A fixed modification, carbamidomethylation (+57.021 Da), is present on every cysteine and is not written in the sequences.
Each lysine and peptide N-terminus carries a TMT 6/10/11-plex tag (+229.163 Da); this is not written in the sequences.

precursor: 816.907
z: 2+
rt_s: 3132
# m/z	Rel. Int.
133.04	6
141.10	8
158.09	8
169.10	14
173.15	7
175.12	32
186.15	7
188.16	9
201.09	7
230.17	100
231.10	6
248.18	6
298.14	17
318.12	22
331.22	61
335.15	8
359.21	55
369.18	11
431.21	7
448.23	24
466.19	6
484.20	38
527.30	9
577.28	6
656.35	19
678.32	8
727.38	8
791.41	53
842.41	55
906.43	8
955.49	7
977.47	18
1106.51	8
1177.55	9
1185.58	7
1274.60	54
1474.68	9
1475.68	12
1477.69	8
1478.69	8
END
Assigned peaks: 175.12 = y1 +R | 335.15 = y2 +C | 448.23 = y3 +L | 577.28 = y4 +E | 678.32 = y5 +T | 791.41 = y6 +I | 906.43 = y7 +D | 977.47 = y8 +A | 1106.51 = y9 +E | 1177.55 = y10 +A | 1274.60 = y11 +P | 359.21 = b1 +E | 527.30 = b3 +PA | 656.35 = b4 +E | 727.38 = b5 +A | 842.41 = b6 +D | 955.49 = b7 +I | 1185.58 = b9 +TE | 158.09 = y1-NH3 | 318.12 = y2-NH3 | 431.21 = y3-NH3 | 331.22 = a1 | 141.10 = int(PA-CO) | 169.10 = int(PA) | 201.09 = int(AE) | 231.10 = int(TE) | 298.14 = int(PAE) | 369.18 = int(PAEA) | 484.20 = int(PAEAD) | 133.04 = immonium C(cam) | 230.17 = cleaved tag
Top candidate: EPAEADITELCR (99%)
Modified residues: only the fixed ones
Calculated monoisotopic mass: 1631.8028 Da
Bond coverage: 11 of 11
Protein match: Biogenesis of lysosome-related organelles complex 1 subunit 2 (BLOC1S2, Q6QNY1)
Protein's organism: Homo sapiens
Measured neutral mass: 1631.799 Da
Order not shown by the fragments: none

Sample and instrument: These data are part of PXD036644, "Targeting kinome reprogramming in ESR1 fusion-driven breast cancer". Organisms in this study: Homo sapiens and Mus musculus. Recorded for this sample: material: patient-derived xenograft tumor; clinical group: ER-positive breast cancer; fraction: 05. Digestion: trypsin. Acquisition details: instrument LTQ Orbitrap, fragmentation HCD.